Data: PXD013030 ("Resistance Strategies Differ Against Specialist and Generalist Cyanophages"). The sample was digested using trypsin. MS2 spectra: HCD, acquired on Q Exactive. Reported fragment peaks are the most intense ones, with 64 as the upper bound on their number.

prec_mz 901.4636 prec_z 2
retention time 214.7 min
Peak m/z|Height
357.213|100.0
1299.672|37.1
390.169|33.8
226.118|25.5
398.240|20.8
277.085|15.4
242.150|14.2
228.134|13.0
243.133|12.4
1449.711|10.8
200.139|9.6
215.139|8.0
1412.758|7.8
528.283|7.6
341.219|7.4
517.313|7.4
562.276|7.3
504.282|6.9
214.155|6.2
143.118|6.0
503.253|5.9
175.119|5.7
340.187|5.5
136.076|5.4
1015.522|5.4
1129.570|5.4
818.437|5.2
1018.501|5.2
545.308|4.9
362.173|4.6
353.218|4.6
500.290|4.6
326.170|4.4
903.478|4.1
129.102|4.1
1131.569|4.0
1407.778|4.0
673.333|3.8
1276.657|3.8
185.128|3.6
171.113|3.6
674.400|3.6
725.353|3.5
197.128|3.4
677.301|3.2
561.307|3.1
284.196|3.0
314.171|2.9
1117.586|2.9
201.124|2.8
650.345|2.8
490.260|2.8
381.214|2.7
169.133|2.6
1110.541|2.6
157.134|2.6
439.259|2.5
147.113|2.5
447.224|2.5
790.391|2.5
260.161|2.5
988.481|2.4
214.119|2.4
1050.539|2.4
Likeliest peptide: M[+15.9949]EILPAIDLLDGAC[+57.0215]VR
Match confidence: 99%
Chemical formula: C77H132N20O25S2; Precursor mass error: +0.7 ppm; Share of listed intensity explained: 27%; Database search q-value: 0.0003; Neutral mass: 1800.913 Da
Assigned peaks:
175.119 → y1 +R
562.276 → y5
677.301 → y6 +D
790.391 → y7 +L
903.478 → y8 +L
1018.501 → y9 +D
1299.672 → y12 +PAI
650.345 → y12(2+)
1412.758 → y13 +L
277.085 → b2 +M[+15.9949]E
390.169 → b3 +I
503.253 → b4 +L
326.170 → b3-CH4SO
362.173 → a3